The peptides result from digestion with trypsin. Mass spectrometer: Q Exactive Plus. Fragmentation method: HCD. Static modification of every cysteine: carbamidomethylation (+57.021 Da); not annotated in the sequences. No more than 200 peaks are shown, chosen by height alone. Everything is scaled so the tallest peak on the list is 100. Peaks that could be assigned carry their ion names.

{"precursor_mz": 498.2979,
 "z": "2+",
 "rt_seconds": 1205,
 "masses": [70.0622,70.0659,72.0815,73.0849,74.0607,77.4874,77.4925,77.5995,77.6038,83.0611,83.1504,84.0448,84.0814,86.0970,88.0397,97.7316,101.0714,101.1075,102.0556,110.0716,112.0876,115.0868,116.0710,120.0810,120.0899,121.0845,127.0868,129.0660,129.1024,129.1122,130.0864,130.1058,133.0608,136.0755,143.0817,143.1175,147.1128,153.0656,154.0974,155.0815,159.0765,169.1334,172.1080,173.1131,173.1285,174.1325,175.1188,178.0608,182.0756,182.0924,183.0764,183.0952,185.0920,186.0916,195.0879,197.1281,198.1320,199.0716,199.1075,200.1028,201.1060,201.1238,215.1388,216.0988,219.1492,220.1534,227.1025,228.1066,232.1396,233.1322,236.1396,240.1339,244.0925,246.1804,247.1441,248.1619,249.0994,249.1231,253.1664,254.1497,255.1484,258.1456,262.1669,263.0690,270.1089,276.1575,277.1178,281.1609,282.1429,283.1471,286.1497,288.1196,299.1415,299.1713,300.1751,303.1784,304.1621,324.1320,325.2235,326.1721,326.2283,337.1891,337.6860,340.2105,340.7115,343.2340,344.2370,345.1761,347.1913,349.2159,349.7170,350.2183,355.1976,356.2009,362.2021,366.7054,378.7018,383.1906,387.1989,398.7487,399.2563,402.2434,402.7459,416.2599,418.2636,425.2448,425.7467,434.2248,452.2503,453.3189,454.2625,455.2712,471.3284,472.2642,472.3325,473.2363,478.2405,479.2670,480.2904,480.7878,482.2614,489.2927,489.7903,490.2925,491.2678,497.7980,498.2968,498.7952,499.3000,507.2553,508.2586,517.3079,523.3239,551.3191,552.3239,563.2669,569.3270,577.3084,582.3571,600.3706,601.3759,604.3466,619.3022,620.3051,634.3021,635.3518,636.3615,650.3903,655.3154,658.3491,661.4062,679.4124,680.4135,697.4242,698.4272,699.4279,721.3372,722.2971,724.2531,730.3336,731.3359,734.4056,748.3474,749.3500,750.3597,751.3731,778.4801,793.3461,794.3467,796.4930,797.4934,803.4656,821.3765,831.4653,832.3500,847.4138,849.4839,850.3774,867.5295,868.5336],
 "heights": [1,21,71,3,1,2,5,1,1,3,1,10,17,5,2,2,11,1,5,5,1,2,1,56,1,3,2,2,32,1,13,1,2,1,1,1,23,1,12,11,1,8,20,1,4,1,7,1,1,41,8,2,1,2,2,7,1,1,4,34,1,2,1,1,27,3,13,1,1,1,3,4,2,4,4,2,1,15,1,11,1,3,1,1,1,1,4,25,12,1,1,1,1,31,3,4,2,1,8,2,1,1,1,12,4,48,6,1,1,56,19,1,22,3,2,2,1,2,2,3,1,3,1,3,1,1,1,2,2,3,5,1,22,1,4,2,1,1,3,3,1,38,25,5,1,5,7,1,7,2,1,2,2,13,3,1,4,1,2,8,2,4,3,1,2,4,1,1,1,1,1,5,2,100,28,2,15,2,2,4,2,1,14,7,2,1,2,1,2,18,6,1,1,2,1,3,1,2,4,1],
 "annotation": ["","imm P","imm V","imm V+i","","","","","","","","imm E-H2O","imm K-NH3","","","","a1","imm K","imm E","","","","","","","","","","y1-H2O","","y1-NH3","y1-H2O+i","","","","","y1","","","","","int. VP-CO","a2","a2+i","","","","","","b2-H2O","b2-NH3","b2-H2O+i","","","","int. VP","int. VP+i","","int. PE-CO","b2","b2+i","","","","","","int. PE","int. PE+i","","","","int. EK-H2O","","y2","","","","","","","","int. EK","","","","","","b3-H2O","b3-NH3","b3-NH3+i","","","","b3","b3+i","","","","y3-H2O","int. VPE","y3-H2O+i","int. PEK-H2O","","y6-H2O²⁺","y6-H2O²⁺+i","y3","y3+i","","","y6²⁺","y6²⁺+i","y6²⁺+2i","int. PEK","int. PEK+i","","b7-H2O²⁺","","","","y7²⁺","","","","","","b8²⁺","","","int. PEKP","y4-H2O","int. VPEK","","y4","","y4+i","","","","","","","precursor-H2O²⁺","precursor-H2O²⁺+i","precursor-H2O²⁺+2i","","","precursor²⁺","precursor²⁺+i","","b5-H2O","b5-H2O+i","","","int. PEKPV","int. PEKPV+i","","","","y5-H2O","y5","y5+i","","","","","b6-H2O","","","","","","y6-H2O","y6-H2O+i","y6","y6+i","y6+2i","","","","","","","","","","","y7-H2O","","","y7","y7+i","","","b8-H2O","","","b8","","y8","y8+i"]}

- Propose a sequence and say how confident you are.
  QAVPEKPVK
Certainty: 99%

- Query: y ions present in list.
  y1, y2, y3, y4, y5, y6, y7 and y8.

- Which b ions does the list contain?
  b2, b3 and b8.